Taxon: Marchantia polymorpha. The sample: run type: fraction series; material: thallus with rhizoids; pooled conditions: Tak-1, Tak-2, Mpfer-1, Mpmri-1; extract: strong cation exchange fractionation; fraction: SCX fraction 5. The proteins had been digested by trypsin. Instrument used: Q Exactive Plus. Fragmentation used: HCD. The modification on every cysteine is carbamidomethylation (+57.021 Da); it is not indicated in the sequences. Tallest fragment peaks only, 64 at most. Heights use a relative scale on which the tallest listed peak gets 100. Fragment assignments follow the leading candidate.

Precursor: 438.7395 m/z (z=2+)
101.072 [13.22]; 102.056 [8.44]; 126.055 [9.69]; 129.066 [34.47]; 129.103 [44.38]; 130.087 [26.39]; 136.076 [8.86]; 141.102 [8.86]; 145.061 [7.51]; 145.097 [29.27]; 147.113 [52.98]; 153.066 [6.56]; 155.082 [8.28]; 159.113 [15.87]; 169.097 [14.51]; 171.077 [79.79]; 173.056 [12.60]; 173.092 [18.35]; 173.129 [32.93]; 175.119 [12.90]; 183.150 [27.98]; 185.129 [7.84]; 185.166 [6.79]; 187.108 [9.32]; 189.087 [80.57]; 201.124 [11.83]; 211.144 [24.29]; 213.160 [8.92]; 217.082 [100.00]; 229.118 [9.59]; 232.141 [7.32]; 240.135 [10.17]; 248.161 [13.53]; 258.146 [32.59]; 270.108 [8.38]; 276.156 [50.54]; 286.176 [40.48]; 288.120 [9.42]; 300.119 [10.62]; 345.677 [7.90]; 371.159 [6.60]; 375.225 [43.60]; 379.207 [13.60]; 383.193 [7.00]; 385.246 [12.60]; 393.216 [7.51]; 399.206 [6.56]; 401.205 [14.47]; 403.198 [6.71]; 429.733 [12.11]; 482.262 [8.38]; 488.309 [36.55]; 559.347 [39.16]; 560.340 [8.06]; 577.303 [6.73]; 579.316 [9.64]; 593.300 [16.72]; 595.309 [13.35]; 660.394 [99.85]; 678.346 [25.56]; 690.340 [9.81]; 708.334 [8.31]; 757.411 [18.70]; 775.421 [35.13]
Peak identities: y(1) at 147.113 | y(2) at 276.156 | y(3) at 375.225 | y(4) at 488.309 | y(5) at 559.347 | y(6) at 660.394 | y(7) at 775.421 | b(2) at 217.082 | y(1)-H2O at 129.103 | y(1)-NH3 at 130.087 | y(2)-H2O at 258.146 | y(7)-H2O at 757.411 | y(7)-H2O++ at 379.207 | b(3)-H2O at 300.119 | b(4)-H2O at 371.159 | a(2) at 189.087 | precursor-H2O++ at 429.733 | int TA-CO at 145.097 | int TA-H2O at 155.082 | int TA at 173.092 | int AL at 185.129 | int LV-CO at 185.166 | int VE-CO at 201.124 | int LV at 213.160 | int VE at 229.118 | int DTA-H2O at 270.108 | int TAL at 286.176 | int DTA at 288.120 | int TALV at 385.246 | int DTAL at 401.205 | imm(E) at 102.056
Putative IDs:
* TDTALVEK - 0.99
Mods: none | Chemical formula: C37H65N9O15 | Precursor error: +5.1 ppm | Bond coverage: 7 of 7 | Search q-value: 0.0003 | Order taken from the database: none